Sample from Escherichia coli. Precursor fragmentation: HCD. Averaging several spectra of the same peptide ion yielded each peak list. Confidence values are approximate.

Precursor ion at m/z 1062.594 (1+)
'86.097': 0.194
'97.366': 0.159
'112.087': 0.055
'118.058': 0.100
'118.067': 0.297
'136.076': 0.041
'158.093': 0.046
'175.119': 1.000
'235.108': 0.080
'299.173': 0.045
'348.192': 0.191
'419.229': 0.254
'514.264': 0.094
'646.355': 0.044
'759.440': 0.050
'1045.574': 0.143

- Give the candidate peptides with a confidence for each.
  YAIALNLER
Posterior probability: 99%

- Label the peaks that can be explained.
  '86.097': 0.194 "imm L/I"
'97.366': 0.159 "unknown"
'112.087': 0.055 "imm R-NH3"
'118.058': 0.100 "unknown"
'118.067': 0.297 "unknown"
'136.076': 0.041 "imm Y"
'158.093': 0.046 "unknown"
'175.119': 1.000 "y1"
'235.108': 0.080 "b2"
'299.173': 0.045 "int(ALN)"
'348.192': 0.191 "b3"
'419.229': 0.254 "b4"
'514.264': 0.094 "y4-NH3"
'646.355': 0.044 "b6"
'759.440': 0.050 "b7"
'1045.574': 0.143 "prec-NH3"

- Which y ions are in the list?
  y1.

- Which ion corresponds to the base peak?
  That peak, m/z 175.119, is y1: the last residue (R), charge 1+.

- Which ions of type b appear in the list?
  b2, b3, b4, b6 and b7.